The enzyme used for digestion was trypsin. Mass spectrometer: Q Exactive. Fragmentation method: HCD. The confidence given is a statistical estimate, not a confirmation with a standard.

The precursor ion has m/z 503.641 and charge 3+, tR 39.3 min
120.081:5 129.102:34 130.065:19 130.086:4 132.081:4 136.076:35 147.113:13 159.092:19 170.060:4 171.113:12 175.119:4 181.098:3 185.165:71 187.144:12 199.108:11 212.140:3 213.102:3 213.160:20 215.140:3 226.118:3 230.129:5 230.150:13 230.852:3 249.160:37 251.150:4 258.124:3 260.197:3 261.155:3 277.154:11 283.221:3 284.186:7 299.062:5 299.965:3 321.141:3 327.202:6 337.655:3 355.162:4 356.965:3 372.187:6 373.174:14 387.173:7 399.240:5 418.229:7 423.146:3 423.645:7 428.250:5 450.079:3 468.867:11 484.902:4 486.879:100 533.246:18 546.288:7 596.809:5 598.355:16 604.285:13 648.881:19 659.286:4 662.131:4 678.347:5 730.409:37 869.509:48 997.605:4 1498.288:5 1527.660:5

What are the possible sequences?
VITPTKPEQAALLK, probability 0.99

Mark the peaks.
y1-H2O 129.102 | y1-NH3 130.086 | y1 147.113 | a2 185.165 | y3++ 187.144 | b2 213.160 | y2 260.197 | internal PTK 327.202 | internal PEQ 355.162 | y11+++ 399.240 | internal TPTK 428.250 | y11++ 598.355 | y12++ 648.881 | y8 869.509 | y9 997.605